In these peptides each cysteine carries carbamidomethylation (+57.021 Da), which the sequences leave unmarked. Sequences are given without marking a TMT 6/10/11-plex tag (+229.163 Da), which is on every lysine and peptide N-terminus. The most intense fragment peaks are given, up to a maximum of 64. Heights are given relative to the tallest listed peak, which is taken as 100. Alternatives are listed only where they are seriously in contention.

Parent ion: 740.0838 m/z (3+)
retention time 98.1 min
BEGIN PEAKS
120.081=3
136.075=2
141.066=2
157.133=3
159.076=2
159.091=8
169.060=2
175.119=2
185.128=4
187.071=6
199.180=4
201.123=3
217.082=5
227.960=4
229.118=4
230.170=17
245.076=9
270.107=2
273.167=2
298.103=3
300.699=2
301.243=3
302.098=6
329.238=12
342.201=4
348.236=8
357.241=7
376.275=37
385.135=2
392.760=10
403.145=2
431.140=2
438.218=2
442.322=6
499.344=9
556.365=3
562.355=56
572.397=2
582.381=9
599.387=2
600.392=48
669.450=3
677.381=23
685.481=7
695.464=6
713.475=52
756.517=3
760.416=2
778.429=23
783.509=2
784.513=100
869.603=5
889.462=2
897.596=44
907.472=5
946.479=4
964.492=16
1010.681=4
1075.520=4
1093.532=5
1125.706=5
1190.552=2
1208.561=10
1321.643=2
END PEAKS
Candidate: VLGTIALIDEGETDWK (prob. 99%)
PTMs: only the fixed ones | Chemical formula: C95[13C]8H166N20[15N]2O31 | Calculated mass: 2217.2298 Da | Precursor mass error: -0.1 ppm | Intensity explained: 91% | Cleavages seen: 15 of 15
Identified fragments: 376.275: y1; 562.355: y2; 677.381: y3; 778.429: y4; 907.472: y5; 964.492: y6; 1093.532: y7; 1208.561: y8; 1321.643: y9; 329.238: b1; 442.322: b2; 499.344: b3; 600.392: b4; 713.475: b5; 784.513: b6; 897.596: b7; 1010.681: b8; 1125.706: b9; 273.167: y2-17(2+); 760.416: y4-18; 889.462: y5-18; 946.479: y6-18; 1075.520: y7-18; 1190.552: y8-18; 582.381: b4-18; 695.464: b5-18; 301.243: a1; 572.397: a4; 685.481: a5; 756.517: a6; 869.603: a7; 141.066: internal GT-18; 157.133: internal IA-28; 159.076: internal GT; 169.060: internal EG-18; 185.128: internal IA; 187.071: internal EG; 201.123: internal ID-28; 217.082: internal TD; 229.118: internal ID; 245.076: internal DE; 302.098: internal DEG; 342.201: internal LID; 403.145: internal GETD; 431.140: internal DEGE; 159.091: imm W; 230.170: intact tag

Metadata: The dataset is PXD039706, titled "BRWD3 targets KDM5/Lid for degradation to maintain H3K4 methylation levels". This sample is of Drosophila melanogaster origin. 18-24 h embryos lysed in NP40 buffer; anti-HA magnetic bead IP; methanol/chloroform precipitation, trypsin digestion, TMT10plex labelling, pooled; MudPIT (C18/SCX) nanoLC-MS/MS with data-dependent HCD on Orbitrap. Experimental condition: material: embryos; time: 18-24 h after egg laying; extract: anti-HA immunoprecipitation; mixed conditions: BRWD3-HA IP and Oregon-R control IP, 3 replicates each. For digestion, trypsin was used. Mass spectrometer: Orbitrap Fusion. Fragmentation method: HCD.